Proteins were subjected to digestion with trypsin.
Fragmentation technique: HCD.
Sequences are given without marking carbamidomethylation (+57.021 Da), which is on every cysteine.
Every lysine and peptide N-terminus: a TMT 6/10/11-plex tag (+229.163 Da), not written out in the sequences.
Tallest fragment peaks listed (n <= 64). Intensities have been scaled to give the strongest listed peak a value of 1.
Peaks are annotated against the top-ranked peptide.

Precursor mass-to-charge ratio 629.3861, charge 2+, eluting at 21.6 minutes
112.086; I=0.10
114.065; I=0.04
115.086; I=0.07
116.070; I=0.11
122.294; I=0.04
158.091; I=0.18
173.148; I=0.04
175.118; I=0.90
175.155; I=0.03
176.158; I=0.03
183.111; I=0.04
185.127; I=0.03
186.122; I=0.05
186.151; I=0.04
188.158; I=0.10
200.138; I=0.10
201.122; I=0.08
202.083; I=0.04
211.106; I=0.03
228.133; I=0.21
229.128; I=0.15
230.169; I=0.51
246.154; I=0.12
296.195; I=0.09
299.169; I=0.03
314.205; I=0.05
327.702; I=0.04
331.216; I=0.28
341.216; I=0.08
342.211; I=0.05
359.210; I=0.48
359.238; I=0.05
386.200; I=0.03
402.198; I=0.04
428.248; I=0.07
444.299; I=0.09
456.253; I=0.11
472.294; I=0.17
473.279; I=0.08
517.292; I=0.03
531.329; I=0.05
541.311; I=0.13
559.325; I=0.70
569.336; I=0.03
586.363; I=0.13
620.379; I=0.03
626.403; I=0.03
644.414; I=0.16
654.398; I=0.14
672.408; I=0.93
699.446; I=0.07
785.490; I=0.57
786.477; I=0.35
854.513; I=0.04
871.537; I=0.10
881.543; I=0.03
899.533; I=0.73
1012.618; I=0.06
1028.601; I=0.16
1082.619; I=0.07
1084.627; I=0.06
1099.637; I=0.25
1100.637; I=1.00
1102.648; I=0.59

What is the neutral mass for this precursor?
Mass (neutral) 1256.758 Da, computed as (m/z − 1.00728) × 2.

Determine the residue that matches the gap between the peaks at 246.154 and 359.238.
The spacing of 113.084 matches leucine or isoleucine (L/I), whose residue mass is 113.084.

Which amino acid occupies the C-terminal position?
Arginine, symbol R.

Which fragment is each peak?
175.118 [y1 +R]; 246.154 [y2 +A]; 359.238 [y3 +I]; 473.279 [y4 +N]; 586.363 [y5 +L]; 699.446 [y6 +I]; 786.477 [y7 +S]; 359.210 [b1 +E]; 472.294 [b2 +I]; 559.325 [b3 +S]; 672.408 [b4 +I]; 785.490 [b5 +L]; 899.533 [b6 +N]; 1012.618 [b7 +I]; 158.091 [y1-NH3]; 229.128 [y2-NH3]; 342.211 [y3-NH3]; 456.253 [y4-NH3]; 569.336 [y5-NH3]; 881.543 [y8-H2O]; 541.311 [b3-H2O]; 654.398 [b4-H2O]; 331.216 [a1]; 444.299 [a2]; 531.329 [a3]; 644.414 [a4]; 871.537 [a6]; 620.379 [parent-H2O²⁺]; 183.111 [int IS-H2O]; 185.127 [int IA]; 200.138 [int LN-CO]; 201.122 [int IS]; 228.133 [int LN]; 296.195 [int ISI-H2O]; 299.169 [int NIA]; 314.205 [int ISI]; 341.216 [int ILN]; 428.248 [int SILN]; 112.086 [imm. R-NH3]; 230.169 [cleaved tag]

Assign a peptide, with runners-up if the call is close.
EISILNIAR, probability 99%